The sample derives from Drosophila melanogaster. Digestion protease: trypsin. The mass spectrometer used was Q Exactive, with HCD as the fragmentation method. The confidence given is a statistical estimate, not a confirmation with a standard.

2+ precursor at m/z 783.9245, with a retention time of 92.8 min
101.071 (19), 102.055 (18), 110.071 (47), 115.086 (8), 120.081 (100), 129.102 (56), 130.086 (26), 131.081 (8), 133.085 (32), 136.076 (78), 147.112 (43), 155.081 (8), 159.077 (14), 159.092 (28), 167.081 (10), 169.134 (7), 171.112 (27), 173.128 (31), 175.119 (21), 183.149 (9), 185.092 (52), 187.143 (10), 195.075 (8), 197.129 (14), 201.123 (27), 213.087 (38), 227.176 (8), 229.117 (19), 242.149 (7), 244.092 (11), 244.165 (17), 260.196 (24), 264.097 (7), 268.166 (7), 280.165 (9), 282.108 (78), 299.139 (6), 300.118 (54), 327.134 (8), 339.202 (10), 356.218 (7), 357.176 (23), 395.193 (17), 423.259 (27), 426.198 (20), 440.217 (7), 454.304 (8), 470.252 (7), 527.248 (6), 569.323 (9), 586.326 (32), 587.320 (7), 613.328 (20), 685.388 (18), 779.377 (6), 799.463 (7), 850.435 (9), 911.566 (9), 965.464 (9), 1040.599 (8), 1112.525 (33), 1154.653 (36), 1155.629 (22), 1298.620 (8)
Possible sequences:
1) DPSLNELLVYYLK (99%)
Mods: none; Monoisotopic mass: 1565.8341 Da; Mass error: +0.2 ppm; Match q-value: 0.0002; Observed mass: 1565.834 Da; Termini: one end was not made by the enzyme; Residues whose order the peaks leave open: D1-P2
Fragment annotation: 282.108 (b3-H2O) | 136.076 (imm. Y) | 129.102 (y1-H2O) | 300.118 (b3) | 185.092 (a2) | 147.112 (y1) | 213.087 (b2) | 1154.653 (y9) | 586.326 (y4) | 173.128 (internal-SL-CO) | 423.259 (y3) | 201.123 (internal-SL) | 130.086 (y1-NH3) | 260.196 (y2) | 357.176 (internal-LNE) | 426.198 (internal-VYY) | 102.055 (imm. E) | 685.388 (y5) | 395.193 (b4-H2O) | 244.092 (internal-NE) | 911.566 (y7) | 227.176 (internal-LL) | 327.134 (internal-YY) | 195.075 (b2-H2O) | 1040.599 (y8) | 440.217 (internal-YYL) | 356.218 (internal-ELL) | 299.139 (internal-YY-CO) | 527.248 (b5)